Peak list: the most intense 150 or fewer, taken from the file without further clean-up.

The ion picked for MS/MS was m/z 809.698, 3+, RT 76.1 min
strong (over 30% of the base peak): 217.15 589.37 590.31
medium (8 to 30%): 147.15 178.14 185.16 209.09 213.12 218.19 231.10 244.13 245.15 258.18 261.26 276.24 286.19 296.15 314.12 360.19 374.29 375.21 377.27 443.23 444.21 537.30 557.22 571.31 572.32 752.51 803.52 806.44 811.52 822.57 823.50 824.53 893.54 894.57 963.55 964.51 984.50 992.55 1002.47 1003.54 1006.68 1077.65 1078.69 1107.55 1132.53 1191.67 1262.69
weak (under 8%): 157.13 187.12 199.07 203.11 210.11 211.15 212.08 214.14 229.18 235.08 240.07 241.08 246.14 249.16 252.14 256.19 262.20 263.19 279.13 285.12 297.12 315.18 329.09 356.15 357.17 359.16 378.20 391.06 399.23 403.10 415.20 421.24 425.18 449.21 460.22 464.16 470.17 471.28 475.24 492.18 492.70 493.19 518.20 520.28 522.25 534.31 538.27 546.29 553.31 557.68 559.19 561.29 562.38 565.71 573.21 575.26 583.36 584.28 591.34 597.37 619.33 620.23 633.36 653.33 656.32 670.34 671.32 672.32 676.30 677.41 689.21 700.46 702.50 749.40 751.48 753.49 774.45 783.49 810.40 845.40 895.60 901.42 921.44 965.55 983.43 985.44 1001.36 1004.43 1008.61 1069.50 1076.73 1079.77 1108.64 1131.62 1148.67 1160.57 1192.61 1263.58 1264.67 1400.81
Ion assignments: 147.15 = y1+ +K, 276.24 = y2+ +E, 377.27 = y3+ +T, 589.37 = y5+ +PD, 702.50 = y6+ +L, 803.52 = y7+ +T, 963.55 = y8+ +C(+57.02), 1191.67 = y10+ +DI, 1262.69 = y11+ +A, 700.46 = y12++ +H, 245.15 = b2+ +PF, 360.19 = b3+ +D, 546.29 = b5+ +GE, 633.36 = b6+ +S, 676.30 = b12++, 258.18 = y2-H2O+, 571.31 = y5-H2O+, 399.23 = b4-H2O+, 217.15 = a2+, 378.20 = y3+ isotope, 590.31 = y5+ isotope, 964.51 = y8+ isotope, 1192.61 = y10+ isotope, 1263.58 = y11+ isotope
Ranked matches:
  PFDGESFTFHADIC(+57.02)TLPDTEK, probability 0.99
Formula: C108H155N25O37S
Monoisotopic mass: 2426.0736 Da
Share of listed intensity explained: 32%
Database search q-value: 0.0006
Neutral mass: 2426.072 Da

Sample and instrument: The peptides come from proteins digested with trypsin. Fragmented using HCD. Fragment masses are of low resolution, good to about 0.5 m/z.